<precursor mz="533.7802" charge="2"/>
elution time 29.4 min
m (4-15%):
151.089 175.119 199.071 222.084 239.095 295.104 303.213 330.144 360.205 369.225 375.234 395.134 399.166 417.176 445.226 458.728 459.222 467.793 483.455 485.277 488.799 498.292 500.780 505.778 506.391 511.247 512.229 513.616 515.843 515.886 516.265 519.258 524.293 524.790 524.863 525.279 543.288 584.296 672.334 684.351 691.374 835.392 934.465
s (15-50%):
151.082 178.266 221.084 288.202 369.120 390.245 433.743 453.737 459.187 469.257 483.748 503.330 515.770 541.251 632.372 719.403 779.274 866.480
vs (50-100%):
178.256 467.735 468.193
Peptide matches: {"EAFSELSKR": "secure, 99%"}
Mods: none; Calculated mass: 1065.5455 Da; Error: +0.4 ppm; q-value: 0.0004; Protein: Epidermal growth factor receptor kinase substrate 8 (EPS8, Q12929); Position in protein: 292-300
Peak identities:
175.12 y1
303.21 y2
330.14 b3-H2O
360.21 y6²⁺
390.25 y3
417.18 b4-H2O
433.74 y7²⁺
469.26 y8²⁺
503.33 y4
632.37 y5
719.40 y6
866.48 y7

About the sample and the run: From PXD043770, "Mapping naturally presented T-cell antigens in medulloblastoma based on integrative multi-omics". The sample was prepared from Homo sapiens. Sample details: material: brain tumor tissue; clinical group: medulloblastoma; extract: HLA class I immunoprecipitation (W6/32). The peptides under study were measured in the absence of a protease digestion step. Fragmentation was carried out by CID, with Orbitrap Fusion Lumos as the instrument.